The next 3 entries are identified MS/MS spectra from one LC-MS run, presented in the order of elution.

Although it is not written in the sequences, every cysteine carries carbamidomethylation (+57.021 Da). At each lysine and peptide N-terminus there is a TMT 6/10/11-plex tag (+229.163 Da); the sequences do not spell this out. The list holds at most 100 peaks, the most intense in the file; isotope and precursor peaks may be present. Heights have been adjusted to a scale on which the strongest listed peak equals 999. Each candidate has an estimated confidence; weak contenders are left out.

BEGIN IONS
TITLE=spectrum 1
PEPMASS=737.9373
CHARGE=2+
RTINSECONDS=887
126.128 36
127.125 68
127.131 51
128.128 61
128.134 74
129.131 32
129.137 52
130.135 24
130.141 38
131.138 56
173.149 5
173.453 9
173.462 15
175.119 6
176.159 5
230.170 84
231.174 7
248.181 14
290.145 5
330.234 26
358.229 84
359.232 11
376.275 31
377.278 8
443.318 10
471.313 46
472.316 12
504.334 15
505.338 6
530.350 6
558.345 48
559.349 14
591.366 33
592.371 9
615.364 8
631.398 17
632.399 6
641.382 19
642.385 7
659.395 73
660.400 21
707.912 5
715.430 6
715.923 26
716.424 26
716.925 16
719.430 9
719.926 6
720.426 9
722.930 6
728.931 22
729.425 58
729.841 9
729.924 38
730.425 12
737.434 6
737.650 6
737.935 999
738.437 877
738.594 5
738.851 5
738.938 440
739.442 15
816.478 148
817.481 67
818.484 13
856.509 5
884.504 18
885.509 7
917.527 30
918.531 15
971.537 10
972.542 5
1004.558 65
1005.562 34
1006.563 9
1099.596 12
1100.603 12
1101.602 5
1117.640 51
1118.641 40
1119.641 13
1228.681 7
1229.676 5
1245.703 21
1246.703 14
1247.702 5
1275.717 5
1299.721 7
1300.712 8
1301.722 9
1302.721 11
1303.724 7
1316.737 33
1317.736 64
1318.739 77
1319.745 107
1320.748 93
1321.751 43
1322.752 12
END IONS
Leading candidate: QLSTPQSQK
Probability correct: 0.99
Other contenders: n/a
Peaks accounted for: y1+ +K = 376.275, y2+ +Q = 504.334, y3+ +S = 591.366, y4+ +Q = 719.430, y5+ +P = 816.478, y6+ +T = 917.527, y7+ +S = 1004.558, y8+ +L = 1117.640, b1+ +Q = 358.229, b2+ +L = 471.313, b3+ +S = 558.345, b4+ +T = 659.395, b6+ +PQ = 884.504, b7+ +S = 971.537, b8+ +Q = 1099.596, b4-H2O+ = 641.382, a1+ = 330.234, a2+ = 443.318, a3+ = 530.350, a4+ = 631.398, a6+ = 856.509, prec-H2O++ = 728.931, prec-NH3++ = 729.425, prec++ = 737.935, whole tag = 230.170, reporter = 126.128, reporter = 127.125, reporter = 127.131, reporter = 128.128, reporter = 128.134, reporter = 129.131, reporter = 129.137, reporter = 130.135, reporter = 130.141, reporter = 131.138, whole tag isotope = 231.174, b1+ isotope = 359.232, y1+ isotope = 377.278, b2+ isotope = 472.316, y2+ isotope = 505.338, b3+ isotope = 559.349, y3+ isotope = 592.371, a4+ isotope = 632.399, b4-H2O+ isotope = 642.385, b4+ isotope = 660.400, prec-NH3++ isotope = 729.924, prec-NH3++ 2nd isotope = 730.425, prec++ isotope = 738.437, prec++ 2nd isotope = 738.938, prec++ 3rd isotope = 739.442, y5+ isotope = 817.481, y5+ 2nd isotope = 818.484, b6+ isotope = 885.509, y6+ isotope = 918.531, b7+ isotope = 972.542, y7+ isotope = 1005.562, y7+ 2nd isotope = 1006.563, b8+ isotope = 1100.603, b8+ 2nd isotope = 1101.602, y8+ isotope = 1118.641, y8+ 2nd isotope = 1119.641

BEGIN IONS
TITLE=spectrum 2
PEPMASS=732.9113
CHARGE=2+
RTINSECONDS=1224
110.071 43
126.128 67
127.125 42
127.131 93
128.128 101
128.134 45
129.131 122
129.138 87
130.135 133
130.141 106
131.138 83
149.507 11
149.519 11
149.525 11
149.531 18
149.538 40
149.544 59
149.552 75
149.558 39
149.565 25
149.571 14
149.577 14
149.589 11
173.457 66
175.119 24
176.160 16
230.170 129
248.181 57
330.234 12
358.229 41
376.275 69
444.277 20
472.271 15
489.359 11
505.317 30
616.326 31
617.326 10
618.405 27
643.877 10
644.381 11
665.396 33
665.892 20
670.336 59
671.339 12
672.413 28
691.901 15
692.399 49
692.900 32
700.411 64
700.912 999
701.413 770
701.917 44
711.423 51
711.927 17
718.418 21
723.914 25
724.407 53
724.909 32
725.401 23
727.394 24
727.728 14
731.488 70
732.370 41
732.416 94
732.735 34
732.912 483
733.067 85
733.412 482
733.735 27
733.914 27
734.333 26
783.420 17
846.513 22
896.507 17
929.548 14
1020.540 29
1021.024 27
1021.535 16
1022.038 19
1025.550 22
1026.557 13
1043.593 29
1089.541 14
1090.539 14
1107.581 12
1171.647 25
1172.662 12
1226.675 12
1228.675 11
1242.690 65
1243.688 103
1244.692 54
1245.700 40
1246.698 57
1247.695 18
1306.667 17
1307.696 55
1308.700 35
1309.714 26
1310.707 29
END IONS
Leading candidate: QNM(ox)DLLEK
Probability correct: 0.90
Other contenders: n/a
Peaks accounted for: y1+ +K = 376.275, y2+ +E = 505.317, y3+ +L = 618.405, y5+ +DL = 846.513, y7+ +NM(ox) = 1107.581, b1+ +Q = 358.229, b2+ +N = 472.271, b7+ = 1089.541, y6-CH4SO+ = 929.548, y7-CH4SO+ = 1043.593, b4-CH4SO+ = 670.336, b5-CH4SO+ = 783.420, b6-CH4SO+ = 896.507, b7-CH4SO+ = 1025.550, a1+ = 330.234, a2+ = 444.277, prec-CH4SO++ = 700.912, prec++ = 732.912, whole tag = 230.170, reporter = 126.128, reporter = 127.125, reporter = 127.131, reporter = 128.128, reporter = 128.134, reporter = 129.131, reporter = 129.138, reporter = 130.135, reporter = 130.141, reporter = 131.138, b4-CH4SO+ isotope = 671.339, prec-CH4SO++ isotope = 701.413, prec-CH4SO++ 2nd isotope = 701.917, prec++ isotope = 733.412, prec++ 2nd isotope = 733.914, b7-CH4SO+ isotope = 1026.557, b7+ isotope = 1090.539

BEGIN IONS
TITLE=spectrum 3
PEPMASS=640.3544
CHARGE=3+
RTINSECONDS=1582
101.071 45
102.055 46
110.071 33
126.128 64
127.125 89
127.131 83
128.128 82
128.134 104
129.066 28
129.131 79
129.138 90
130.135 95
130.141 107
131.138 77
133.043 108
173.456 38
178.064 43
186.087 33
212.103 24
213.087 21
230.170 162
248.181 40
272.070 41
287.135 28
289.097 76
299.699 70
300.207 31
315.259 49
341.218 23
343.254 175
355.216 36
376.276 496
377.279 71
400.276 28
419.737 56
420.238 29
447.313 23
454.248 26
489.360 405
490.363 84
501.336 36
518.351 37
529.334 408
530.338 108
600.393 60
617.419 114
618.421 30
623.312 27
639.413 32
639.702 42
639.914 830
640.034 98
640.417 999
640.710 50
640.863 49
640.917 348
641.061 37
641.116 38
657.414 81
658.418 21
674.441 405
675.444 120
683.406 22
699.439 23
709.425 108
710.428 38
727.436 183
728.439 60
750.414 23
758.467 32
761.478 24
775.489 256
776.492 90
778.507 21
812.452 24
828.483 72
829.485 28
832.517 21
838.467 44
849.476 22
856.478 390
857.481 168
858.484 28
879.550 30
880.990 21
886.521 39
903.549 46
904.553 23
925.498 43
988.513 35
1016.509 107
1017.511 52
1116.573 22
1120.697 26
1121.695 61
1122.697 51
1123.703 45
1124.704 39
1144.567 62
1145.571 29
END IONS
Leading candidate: IWPTECQTGQLK
Probability correct: 0.99
Other contenders: n/a
Peaks accounted for: y1+ +K = 376.276, y2+ +L = 489.360, y3+ +Q = 617.419, y4+ +G = 674.441, y5+ +T = 775.489, y6+ +Q = 903.549, b1+ +I = 343.254, b2+ +W = 529.334, b4+ +PT = 727.436, b5+ +E = 856.478, b6+ +C = 1016.509, b7+ +Q = 1144.567, y3-NH3+ = 600.393, y4-NH3+ = 657.414, y5-NH3+ = 758.467, y6-NH3+ = 886.521, b4-H2O+ = 709.425, b5-H2O+ = 838.467, a1+ = 315.259, a2+ = 501.336, a4+ = 699.439, a5+ = 828.483, a6+ = 988.513, a7+ = 1116.573, int(GQ) = 186.087, int(QTG) = 287.135, int(CQ) = 289.097, Imm-Q = 101.071, Imm-E = 102.055, Imm-C(cam) = 133.043, whole tag = 230.170, reporter = 126.128, reporter = 127.125, reporter = 127.131, reporter = 128.128, reporter = 128.134, reporter = 129.131, reporter = 129.138, reporter = 130.135, reporter = 130.141, reporter = 131.138, y1+ isotope = 377.279, y2+ isotope = 490.363, b2+ isotope = 530.338, y3+ isotope = 618.421, y4-NH3+ isotope = 658.418, y4+ isotope = 675.444, b4-H2O+ isotope = 710.428, b4+ isotope = 728.439, y5+ isotope = 776.492, a5+ isotope = 829.485, b5+ isotope = 857.481, b5+ 2nd isotope = 858.484, y6+ isotope = 904.553, b6+ isotope = 1017.511, b7+ isotope = 1145.571

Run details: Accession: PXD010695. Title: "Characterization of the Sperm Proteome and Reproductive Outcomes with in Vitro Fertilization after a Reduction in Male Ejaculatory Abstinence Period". Source species: Homo sapiens. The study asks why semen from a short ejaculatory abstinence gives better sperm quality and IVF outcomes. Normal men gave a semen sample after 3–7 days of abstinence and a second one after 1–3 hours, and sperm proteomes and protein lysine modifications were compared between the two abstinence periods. Conditions of this sample: material: sperm from semen; clinical group: normal. The digestion used trypsin. For these measurements the instrument was Orbitrap Fusion and fragmentation was done by HCD.